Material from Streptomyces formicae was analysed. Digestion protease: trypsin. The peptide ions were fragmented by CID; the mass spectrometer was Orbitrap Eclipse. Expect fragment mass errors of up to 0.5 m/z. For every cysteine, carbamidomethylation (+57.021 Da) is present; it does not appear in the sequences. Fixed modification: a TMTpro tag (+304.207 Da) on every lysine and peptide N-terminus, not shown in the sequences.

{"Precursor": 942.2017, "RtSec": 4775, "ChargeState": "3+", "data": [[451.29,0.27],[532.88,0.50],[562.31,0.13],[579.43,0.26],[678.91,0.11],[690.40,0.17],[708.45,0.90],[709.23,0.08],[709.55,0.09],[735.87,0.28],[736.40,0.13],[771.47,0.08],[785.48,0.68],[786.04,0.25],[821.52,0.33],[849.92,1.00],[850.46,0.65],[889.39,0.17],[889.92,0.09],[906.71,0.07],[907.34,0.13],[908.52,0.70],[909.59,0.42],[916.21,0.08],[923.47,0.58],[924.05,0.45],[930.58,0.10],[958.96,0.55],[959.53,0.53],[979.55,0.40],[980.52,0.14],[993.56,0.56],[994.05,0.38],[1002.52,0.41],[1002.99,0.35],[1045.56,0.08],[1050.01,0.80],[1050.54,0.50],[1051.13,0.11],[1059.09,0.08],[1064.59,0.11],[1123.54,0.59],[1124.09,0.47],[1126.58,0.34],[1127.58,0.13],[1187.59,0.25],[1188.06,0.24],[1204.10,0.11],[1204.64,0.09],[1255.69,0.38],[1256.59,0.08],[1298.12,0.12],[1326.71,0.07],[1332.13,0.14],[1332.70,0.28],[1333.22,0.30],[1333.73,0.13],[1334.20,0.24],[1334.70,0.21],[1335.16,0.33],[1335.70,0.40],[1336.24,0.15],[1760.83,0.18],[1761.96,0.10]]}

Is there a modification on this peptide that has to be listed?
None to report.

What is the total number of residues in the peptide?
A total of 16 residues.

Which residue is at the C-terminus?
K = lysine.

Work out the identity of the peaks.
451.29 [y1 +K], 579.43 [y2 +Q], 708.45 [y3 +E], 821.52 [y4 +I], 908.52 [y5 +S], 979.55 [y6 +A], 1126.58 [y7 +F], 1255.69 [y8 +E], 1760.83 [y12], 1204.10 [y15^2+ +KVD], 1064.59 [b4], 532.88 [b4^2+], 678.91 [b6^2+ +YE], 735.87 [b7^2+ +N], 785.48 [b8^2+ +V], 849.92 [b9^2+ +E], 923.47 [b10^2+ +F], 958.96 [b11^2+ +A], 1002.52 [b12^2+ +S], 1059.09 [b13^2+ +I], 1123.54 [b14^2+ +E], 1187.59 [b15^2+ +Q], 562.31 [y2-17], 690.40 [y3-18], 993.56 [b12-18^2+], 909.59 [y5 isotope], 980.52 [y6 isotope], 1127.58 [y7 isotope], 1256.59 [y8 isotope], 1761.96 [y12 isotope]

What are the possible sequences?
IKVDYENVEFASIEQK
Assignment confidence: confident, 99%

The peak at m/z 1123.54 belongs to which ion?
m/z 1123.54 is assigned as b14^2+, that is, the first 14 residues (IKVDYENVEFASIE), charge 2+.

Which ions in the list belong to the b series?
b4, b6, b7, b8, b9, b10, b11, b12, b13, b14 and b15.